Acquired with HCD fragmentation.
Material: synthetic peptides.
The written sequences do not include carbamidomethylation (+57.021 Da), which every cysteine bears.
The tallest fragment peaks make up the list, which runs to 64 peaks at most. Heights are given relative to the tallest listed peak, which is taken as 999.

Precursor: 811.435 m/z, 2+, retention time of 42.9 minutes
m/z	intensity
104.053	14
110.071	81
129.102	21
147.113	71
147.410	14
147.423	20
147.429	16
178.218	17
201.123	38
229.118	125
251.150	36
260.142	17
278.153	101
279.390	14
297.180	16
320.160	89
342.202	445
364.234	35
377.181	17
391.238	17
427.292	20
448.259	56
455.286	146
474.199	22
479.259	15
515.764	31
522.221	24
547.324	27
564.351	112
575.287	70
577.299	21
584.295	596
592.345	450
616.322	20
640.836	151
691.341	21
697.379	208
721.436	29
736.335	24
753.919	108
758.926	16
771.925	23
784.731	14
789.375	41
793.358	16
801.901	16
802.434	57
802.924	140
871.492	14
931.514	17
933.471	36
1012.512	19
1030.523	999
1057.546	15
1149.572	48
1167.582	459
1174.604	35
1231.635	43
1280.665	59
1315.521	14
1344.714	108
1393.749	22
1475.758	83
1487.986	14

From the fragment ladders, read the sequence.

The precursor ion at m/z 811.435 carries charge 2+, so its neutral mass is 1620.855 Da.

From a start of water plus a proton (19.018), the y ions read from the C-terminal end:
y1 147.113: +128.095 = K
y2 278.153: +131.040 = M
y3 391.238: +113.085 = L/I
y4 448.259: +57.021 = G
y5 577.299: +129.040 = E
y6 691.341: +114.042 = N
y8 933.471: +242.130 = perhaps E + L/I, or K + N (order unknown)
y9 1030.523: +97.052 = P
y10 1167.582: +137.059 = H
y11 1280.665: +113.083 = L/I
y12 1393.749: +113.084 = L/I
The whole peptide (MH+) lies 228.11 above the last y ion, matching perhaps D + L/I, or E + V (order unknown)

b ladder, starting at 1.007 for a proton, read from the N-terminus:
b2 229.118: +228.111 = perhaps D + L/I, or E + V, or M + P (order unknown)
b3 342.202: +113.084 = L/I
b4 455.286: +113.084 = L/I
b5 592.345: +137.059 = H
b? 1174.604: +582.259 = a stretch that the mass alone does not identify
b? 1231.635: +57.031 = G
b? 1344.714: +113.079 = L/I
b? 1475.758: +131.044 = M
From: last b ion; to: whole peptide (MH+ - H2O); difference: 128.09 = K

Putting the steps together: <gap 228.111>LLHP<gap 242.130>NEGLMK. This is not a full sequence. Read L as L or I.

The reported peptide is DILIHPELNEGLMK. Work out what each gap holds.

Gap 228.111 -> DI (228.111)
Gap 242.130 -> EL (242.127)
Its calculated mass is 1620.855 Da, and the precursor gives 1620.855.

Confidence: 99%
Fragment assignments:
ion	m/z
imm M	104.053
imm H	110.071
y(1)-H2O	129.102
y(1)	147.113
a(2)	201.123
b(2)	229.118
internal IH	251.150
y(2)-H2O	260.142
y(2)	278.153
b(3)	342.202
internal LIH	364.234
y(3)	391.238
a(4)	427.292
y(4)	448.259
b(4)	455.286
y(9)++	515.764
a(5)	564.351
y(10)-H2O++	575.287
y(5)	577.299
y(10)++	584.295
b(5)	592.345
b(11)++	616.322
y(11)++	640.836
y(6)	691.341
y(12)++	697.379
y(13)++	753.919
precursor-H2O++	802.434
precursor-NH3++	802.924
y(8)	933.471
y(9)-H2O	1012.512
y(9)	1030.523
y(10)-H2O	1149.572
y(10)	1167.582
b(10)	1174.604
b(11)	1231.635
y(11)	1280.665
b(12)	1344.714
y(12)	1393.749
b(13)	1475.758